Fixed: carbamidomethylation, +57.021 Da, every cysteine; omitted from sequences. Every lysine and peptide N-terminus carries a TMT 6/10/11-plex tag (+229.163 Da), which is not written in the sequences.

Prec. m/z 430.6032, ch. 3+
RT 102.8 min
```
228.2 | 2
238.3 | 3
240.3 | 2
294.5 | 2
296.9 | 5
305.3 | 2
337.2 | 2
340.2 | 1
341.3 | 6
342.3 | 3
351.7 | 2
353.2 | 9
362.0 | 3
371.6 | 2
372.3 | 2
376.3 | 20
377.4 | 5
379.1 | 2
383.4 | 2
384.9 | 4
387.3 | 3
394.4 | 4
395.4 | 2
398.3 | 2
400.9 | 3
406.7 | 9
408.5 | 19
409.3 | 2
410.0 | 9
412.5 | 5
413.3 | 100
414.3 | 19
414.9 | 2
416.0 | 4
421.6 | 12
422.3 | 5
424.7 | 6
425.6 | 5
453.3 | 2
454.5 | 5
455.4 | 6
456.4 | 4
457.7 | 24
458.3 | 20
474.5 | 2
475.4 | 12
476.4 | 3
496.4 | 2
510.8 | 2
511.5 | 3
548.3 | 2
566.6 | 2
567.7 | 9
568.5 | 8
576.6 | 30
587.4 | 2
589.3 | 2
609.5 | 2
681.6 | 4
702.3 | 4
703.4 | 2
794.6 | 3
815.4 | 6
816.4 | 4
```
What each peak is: 376.3 y(1), 408.5 b(5) 2+, 457.7 b(6) 2+ or y(6) 2+, 475.4 y(2), 476.4 y(2) isotope, 815.4 b(5)
Candidates: {"M(ox)PLLDVK": "highly likely"}
Molecular formula: C53[13C]8H106N10[15N]2O15S
Error: +3.7 ppm
Explained intensity: 19%
Backbone bonds with an ion: 2 of 6
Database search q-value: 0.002
Source protein: Small integral membrane protein 29 (SMIM29, Q86T20)
Location: 95-101
Protein's organism: Homo sapiens

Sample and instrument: Organism of origin: Homo sapiens. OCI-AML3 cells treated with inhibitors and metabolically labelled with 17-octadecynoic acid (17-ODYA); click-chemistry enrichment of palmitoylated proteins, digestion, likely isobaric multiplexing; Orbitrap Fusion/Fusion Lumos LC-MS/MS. Experimental condition: strain: OCI-AML3; material: cells. Digestion enzyme: trypsin. How were the ions fragmented? By CID. Fragment masses are of low resolution, good to about 0.5 m/z.